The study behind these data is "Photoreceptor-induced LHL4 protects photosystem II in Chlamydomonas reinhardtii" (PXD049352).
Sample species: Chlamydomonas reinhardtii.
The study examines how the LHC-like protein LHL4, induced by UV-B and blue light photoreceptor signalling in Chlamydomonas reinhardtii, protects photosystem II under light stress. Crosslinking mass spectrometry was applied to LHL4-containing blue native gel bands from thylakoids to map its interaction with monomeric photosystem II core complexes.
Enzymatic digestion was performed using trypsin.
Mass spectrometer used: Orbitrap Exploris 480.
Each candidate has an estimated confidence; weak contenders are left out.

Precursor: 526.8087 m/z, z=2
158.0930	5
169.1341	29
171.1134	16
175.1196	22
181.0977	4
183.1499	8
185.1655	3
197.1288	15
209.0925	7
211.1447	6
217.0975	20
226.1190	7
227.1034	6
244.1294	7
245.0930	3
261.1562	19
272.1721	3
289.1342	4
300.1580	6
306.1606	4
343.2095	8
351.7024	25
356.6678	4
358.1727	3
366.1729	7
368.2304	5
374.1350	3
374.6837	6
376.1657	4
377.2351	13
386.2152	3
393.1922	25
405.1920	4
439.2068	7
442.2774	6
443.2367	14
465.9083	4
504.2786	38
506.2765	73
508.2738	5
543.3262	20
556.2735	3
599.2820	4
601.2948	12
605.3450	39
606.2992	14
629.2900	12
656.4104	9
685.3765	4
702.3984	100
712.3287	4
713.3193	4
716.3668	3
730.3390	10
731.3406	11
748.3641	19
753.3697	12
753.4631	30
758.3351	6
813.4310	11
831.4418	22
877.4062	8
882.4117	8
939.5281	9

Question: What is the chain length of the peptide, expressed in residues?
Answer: The peptide has 10 residues.

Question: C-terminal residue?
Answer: Arginine, symbol R.

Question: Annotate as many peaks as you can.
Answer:
y1 +R 175.1196
y2 +P 272.1721
y3 +A 343.2095
y4 +V 442.2774
y5 +T 543.3262
y6 +L 656.4104
y7 +P 753.4631
y7++ 377.2351
y9 +GE 939.5281
b2 +LG 171.1134
b3 +E 300.1580
y1-NH3 158.0930
y7-H2O++ 368.2304

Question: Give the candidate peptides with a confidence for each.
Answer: LGEPLTVAPR
P(correct): 0.99
Other contenders: none

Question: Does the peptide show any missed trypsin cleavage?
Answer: No, none.

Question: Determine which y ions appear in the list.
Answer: y1, y2, y3, y4, y5, y6, y7 and y9.

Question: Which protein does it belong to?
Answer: Uncharacterized protein mtA4 (mtA4, Q6PLP7), residues 423 to 432 (not unique: other genes encoding it, 1).